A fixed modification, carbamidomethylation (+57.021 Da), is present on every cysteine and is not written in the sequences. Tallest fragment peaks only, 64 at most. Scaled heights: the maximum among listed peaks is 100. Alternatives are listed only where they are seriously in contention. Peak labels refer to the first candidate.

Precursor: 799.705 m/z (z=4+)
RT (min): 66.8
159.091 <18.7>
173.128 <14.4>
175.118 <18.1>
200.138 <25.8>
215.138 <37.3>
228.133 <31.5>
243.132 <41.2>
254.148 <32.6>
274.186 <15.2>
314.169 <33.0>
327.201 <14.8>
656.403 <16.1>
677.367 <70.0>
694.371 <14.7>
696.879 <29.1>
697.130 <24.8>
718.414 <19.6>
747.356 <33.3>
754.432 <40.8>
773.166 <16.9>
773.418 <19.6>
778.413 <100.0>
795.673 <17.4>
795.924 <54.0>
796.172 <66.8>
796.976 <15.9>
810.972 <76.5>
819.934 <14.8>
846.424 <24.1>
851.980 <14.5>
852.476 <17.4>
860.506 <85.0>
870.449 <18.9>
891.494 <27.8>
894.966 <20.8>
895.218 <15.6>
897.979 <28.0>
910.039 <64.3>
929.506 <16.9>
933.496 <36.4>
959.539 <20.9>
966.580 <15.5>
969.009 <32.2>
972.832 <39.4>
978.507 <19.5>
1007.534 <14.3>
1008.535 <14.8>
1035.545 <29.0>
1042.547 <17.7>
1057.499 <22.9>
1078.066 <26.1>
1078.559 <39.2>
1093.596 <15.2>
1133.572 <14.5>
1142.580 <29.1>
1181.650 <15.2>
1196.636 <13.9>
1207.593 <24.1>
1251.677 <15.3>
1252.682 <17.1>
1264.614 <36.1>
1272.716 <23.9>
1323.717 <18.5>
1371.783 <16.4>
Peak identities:
175.118,y1
677.367,y6
778.413,y7
891.494,y8
1035.545,y10
1207.593,y12
1264.614,y13
754.432,b14++
810.972,b15++
860.506,b16++
910.039,b17++
228.133,internal-IGG
327.201,internal-NLV
Plausible peptides:
* LKAANNLIQRGITNLVVIGGDGSLTGANLFR, probability 90%
PTMs: none; Calculated monoisotopic mass: 3194.7888 Da; Share of listed intensity explained: 34%; Bond coverage: 11 of 30; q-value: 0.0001; Precursor neutral mass: 3194.791 Da; Order not shown by the fragments: L1-N14, G20-D21, G22-S23, G26-F30

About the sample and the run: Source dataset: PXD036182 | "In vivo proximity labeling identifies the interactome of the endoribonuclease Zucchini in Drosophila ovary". organism=Drosophila melanogaster. Recorded for this sample: material: ovary; genotype: transgenic Zucchini-TurboID; treatment: bait: Zucchini-TurboID; extract: streptavidin-enriched biotinylated peptides. For digestion, trypsin was used. Data were collected with HCD fragmentation on Orbitrap Eclipse.